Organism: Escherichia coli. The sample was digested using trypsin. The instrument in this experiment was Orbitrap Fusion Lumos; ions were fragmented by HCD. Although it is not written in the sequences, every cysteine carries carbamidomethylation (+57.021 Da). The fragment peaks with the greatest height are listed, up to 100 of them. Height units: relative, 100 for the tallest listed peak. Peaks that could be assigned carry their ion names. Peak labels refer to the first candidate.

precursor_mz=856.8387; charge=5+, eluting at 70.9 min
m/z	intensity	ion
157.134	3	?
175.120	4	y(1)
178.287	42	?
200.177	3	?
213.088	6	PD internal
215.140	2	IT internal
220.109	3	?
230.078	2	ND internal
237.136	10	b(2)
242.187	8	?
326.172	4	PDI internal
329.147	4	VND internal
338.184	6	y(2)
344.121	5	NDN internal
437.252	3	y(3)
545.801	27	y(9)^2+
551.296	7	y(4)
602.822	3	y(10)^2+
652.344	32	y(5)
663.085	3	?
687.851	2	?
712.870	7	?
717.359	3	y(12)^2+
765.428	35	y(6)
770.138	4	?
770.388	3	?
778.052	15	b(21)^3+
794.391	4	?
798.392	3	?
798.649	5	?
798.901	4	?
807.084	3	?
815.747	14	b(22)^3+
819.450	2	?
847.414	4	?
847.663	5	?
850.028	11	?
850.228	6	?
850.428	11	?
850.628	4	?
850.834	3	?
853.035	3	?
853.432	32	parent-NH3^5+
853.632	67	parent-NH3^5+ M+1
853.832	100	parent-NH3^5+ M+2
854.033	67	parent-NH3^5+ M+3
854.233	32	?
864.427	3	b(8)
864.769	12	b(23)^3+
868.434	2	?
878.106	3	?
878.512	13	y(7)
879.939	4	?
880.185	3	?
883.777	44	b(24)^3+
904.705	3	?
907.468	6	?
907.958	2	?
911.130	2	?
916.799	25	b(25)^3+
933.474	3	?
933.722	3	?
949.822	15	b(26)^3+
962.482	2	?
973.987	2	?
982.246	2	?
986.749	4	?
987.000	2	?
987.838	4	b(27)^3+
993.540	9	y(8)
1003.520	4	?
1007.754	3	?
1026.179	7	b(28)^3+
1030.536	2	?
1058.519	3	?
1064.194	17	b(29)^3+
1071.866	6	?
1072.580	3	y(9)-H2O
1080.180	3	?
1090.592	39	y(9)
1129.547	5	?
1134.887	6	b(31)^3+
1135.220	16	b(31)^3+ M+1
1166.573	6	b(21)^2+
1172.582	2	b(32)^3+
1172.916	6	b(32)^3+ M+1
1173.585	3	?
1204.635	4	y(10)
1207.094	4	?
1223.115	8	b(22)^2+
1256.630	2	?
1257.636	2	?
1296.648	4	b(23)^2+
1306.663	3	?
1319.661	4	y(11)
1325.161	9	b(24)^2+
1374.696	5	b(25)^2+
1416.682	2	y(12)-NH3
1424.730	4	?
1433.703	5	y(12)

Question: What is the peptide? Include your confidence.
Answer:
1) VHDLDGNLIFAHNLDRDIASDLFGVVNDNPDIITNVYR | 99%